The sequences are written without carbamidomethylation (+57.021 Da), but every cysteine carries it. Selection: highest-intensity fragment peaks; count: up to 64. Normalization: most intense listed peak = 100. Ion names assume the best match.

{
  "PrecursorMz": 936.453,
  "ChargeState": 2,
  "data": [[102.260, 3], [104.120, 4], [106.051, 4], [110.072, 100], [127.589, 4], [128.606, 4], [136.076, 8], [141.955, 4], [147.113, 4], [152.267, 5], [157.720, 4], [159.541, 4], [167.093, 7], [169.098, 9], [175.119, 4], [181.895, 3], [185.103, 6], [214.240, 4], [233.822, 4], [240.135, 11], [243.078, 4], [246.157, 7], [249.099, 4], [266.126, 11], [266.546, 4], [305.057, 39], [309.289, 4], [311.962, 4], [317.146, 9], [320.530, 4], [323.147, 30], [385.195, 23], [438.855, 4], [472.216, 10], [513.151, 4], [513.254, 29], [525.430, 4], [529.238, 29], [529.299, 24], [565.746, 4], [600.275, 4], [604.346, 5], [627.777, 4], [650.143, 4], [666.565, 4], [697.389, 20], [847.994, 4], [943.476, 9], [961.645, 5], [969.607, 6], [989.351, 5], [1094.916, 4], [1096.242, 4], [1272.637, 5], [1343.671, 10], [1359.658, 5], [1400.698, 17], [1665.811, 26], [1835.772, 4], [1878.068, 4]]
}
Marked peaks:
  106.051 y1 +S
  472.216 y4 +HQT
  529.238 y5 +G
  600.275 y6 +A
  1359.658 y13
  385.195 b3 +NNR
  513.254 b4 +Q
  943.476 b8
  1272.637 b11 +SEL
  1343.671 b12 +A
  1400.698 b13 +G
  1665.811 b15 +HQ
  317.146 y3-H2O
  266.126 internal-HQ
  323.147 internal-GHQ
  110.072 Imm-H
  136.076 Imm-Y
Sequences that fit:
1. NNRQPYAVSELAGHQTS 99%
Mods: none
Elemental formula: C78H122N26O28
Theoretical neutral mass: 1870.8922 Da
Share of listed intensity explained: 55%
Cleavages seen: 8 of 16
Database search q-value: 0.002
Observed mass: 1870.891 Da
Termini: one end was not made by the enzyme
Order taken from the database: N1-R3, P5-V8, S9-L11, H14-Q15

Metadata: The biological source of the sample is Mus musculus. The protease used was trypsin. MS instrument: Q Exactive HF. These are deconvoluted peaks, so an ion of higher charge, the precursor included, can appear at its 1+ m/z.